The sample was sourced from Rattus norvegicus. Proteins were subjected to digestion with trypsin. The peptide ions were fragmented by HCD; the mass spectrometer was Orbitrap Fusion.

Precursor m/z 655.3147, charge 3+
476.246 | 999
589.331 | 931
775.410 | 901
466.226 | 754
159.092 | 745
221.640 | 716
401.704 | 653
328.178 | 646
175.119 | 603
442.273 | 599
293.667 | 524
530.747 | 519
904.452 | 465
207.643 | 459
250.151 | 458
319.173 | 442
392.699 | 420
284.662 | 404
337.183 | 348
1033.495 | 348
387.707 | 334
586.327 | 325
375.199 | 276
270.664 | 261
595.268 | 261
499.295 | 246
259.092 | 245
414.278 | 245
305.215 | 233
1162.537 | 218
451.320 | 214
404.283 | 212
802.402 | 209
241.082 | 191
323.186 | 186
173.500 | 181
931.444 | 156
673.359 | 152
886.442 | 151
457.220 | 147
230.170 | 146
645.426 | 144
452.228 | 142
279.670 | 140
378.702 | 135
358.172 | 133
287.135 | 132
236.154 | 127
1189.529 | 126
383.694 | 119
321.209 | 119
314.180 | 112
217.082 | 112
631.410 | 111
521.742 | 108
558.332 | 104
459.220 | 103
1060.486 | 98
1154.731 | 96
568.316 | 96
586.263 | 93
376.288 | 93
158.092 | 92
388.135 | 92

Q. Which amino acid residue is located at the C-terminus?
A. R, that is, arginine.

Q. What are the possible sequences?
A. [TMTpro]-HGSSEEEEWLTAER
Posterior probability: 99%

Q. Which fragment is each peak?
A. {"476.246": "y_4", "589.331": "y_5", "775.410": "y_6", "466.226": "b_6++", "159.092": "imm. W", "221.640": "b_1++", "401.704": "b_5++", "328.178": "b_4-H2O++", "175.119": "y_1", "442.273": "b_1", "293.667": "b_3++", "530.747": "b_7++", "904.452": "y_7", "250.151": "b_2++", "392.699": "b_5-H2O++", "284.662": "b_3-H2O++", "337.183": "b_4++", "1033.495": "y_8", "586.327": "b_3", "375.199": "y_3", "595.268": "b_8++", "499.295": "b_2", "259.092": "internal-EE", "414.278": "a_1", "305.215": "cleaved tag", "1162.537": "y_9", "802.402": "b_5", "241.082": "internal-EE-H2O", "931.444": "b_6", "673.359": "b_4", "886.442": "y_7-H2O", "457.220": "b_6-H2O++", "358.172": "y_3-NH3", "287.135": "y_2-NH3", "1189.529": "b_8", "217.082": "internal-SE", "521.742": "b_7-H2O++", "558.332": "a_3", "459.220": "y_4-NH3", "1060.486": "b_7", "568.316": "b_3-H2O", "586.263": "b_8-H2O++", "158.092": "y_1-NH3", "388.135": "internal-EEE"}

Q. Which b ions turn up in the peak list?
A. b1, b2, b3, b4, b5, b6, b7 and b8.